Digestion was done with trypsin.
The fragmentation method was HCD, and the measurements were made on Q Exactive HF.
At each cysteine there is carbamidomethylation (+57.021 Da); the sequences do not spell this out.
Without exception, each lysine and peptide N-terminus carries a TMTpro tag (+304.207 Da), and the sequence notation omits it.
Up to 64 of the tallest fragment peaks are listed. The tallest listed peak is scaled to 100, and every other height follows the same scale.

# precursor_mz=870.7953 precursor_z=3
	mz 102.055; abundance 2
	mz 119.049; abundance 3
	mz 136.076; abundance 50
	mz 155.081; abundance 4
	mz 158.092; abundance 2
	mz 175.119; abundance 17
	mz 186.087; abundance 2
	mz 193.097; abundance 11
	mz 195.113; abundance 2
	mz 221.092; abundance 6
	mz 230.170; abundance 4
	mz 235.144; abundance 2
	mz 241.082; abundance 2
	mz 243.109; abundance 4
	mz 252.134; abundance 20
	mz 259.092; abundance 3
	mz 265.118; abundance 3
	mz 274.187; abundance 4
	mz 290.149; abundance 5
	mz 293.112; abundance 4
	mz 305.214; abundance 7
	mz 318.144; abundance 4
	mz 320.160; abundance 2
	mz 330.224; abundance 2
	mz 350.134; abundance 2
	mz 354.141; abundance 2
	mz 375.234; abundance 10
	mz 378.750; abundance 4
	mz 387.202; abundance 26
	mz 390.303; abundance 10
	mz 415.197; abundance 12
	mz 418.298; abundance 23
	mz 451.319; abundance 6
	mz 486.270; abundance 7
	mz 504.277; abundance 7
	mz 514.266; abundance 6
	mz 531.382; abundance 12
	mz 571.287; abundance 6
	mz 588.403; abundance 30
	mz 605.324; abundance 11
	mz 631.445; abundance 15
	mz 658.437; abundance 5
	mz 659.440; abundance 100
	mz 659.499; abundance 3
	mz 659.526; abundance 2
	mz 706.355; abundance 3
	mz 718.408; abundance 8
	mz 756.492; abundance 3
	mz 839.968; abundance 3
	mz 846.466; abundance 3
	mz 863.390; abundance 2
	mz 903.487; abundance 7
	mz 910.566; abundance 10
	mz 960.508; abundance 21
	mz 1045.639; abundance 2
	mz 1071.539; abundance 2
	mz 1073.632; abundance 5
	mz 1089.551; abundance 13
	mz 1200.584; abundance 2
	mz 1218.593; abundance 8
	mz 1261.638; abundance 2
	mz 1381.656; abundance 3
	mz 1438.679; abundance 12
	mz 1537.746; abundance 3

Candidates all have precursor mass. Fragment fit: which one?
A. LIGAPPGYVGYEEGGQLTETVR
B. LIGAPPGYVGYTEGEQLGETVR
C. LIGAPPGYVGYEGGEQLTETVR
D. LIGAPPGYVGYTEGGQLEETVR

Option: A; peptide: LIGAPPGYVGYEEGGQLTETVR.

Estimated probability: 99%
Interpreted peaks: {"y(1)": 175.12, "y(2)": 274.19, "y(3)": 375.23, "y(4)": 504.28, "y(5)": 605.32, "y(6)": 718.41, "y(7)": 846.47, "y(8)": 903.49, "y(9)": 960.51, "y(10)": 1089.55, "y(11)": 1218.59, "y(12)": 1381.66, "y(13)": 1438.68, "y(14)": 1537.75, "b(1)": 418.30, "b(2)": 531.38, "b(3)": 588.40, "b(4)": 659.44, "b(5)": 756.49, "b(7)": 910.57, "b(8)": 1073.63, "y(1)-NH3": 158.09, "y(4)-H2O": 486.27, "y(10)-H2O": 1071.54, "y(11)-H2O": 1200.58, "a(1)": 390.30, "a(4)": 631.45, "a(8)": 1045.64, "int. PG": 155.08, "int. GQ": 186.09, "int. GY-CO": 193.10, "int. PP": 195.11, "int. GY": 221.09, "int. EE-H2O": 241.08, "int. GGQ": 243.11, "int. PPG": 252.13, "int. EE": 259.09, "int. YE-CO": 265.12, "int. YE": 293.11, "int. PGY": 318.14, "int. GYV": 320.16, "int. GYE": 350.13, "int. PPGY": 415.20, "int. PPGYV": 514.27, "int. PPGYVG": 571.29, "E immonium": 102.06, "Y immonium": 136.08, "whole tag": 305.21}